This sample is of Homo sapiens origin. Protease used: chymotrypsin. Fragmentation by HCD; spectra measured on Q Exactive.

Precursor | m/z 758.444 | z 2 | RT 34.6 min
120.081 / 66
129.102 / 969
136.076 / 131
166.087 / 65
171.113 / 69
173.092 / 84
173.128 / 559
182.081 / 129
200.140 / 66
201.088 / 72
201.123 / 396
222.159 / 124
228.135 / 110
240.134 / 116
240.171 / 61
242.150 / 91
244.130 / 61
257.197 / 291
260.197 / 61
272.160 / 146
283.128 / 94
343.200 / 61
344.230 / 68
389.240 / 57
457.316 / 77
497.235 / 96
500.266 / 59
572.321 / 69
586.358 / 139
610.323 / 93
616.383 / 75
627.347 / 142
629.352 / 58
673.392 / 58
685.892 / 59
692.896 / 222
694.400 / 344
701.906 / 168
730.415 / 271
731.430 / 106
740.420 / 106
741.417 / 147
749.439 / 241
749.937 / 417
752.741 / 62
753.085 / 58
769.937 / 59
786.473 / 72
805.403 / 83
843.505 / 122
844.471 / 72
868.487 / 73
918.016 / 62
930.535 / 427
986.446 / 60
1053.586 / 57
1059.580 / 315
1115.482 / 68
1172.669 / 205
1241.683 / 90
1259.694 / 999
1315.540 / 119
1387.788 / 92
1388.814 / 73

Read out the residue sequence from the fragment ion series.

With a charge of 2+, the precursor at m/z 758.444 amounts to 1514.873 Da as a neutral molecule.

y series (read from the C-terminus; start 19.018, water plus a proton):
y? 616.383: +597.365 = an unread stretch
y? 730.415: +114.032 = N
y? 843.505: +113.090 = L/I
y? 930.535: +87.030 = S
y? 1059.580: +129.045 = E
y? 1172.669: +113.089 = L/I
y? 1259.694: +87.025 = S
y? 1387.788: +128.094 = K
Spacing between the final y ion and MH+: 128.09 = K

From a start of one proton (1.007), the b ions read from the N-terminal end:
b2 257.197: +256.190 = maybe K + K
b3 344.230: +87.033 = S
b4 457.316: +113.086 = L/I
b5 586.358: +129.042 = E
b6 673.392: +87.034 = S
b7 786.473: +113.081 = L/I

These steps get as far as KKSLESLN<597.365>, leaving the gaps open. L is written for L/I.

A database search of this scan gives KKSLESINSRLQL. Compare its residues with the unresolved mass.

597.365 = SRLQL (calculated 597.360)
Total: 1514.878 Da calculated, 1514.873 Da from the precursor.

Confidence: secure, 99%
Annotated peaks: 1259.694 y_11+ | 173.128 int(SL-CO) | 930.535 y_8+ | 749.937 precursor-NH3++ | 201.123 int(SL) | 694.400 y_12++ | 1059.580 y_9+ | 257.197 b_2+ | 730.415 y_6+ | 749.439 precursor-H2O++ | 692.896 b_12++ | 1172.669 y_10+ | 586.358 b_5+ | 843.505 y_7+ | 228.135 int(IN) | 1387.788 y_12+ | 242.150 y_2-H2O+ | 1241.683 y_11-H2O+ | 457.316 b_4+ | 616.383 y_5+ | 786.473 b_7+ | 572.321 b_10++ | 344.230 b_3+ | 200.140 int(IN-CO) | 240.171 b_2-NH3+ | 685.892 y_12-NH3++ | 673.392 b_6+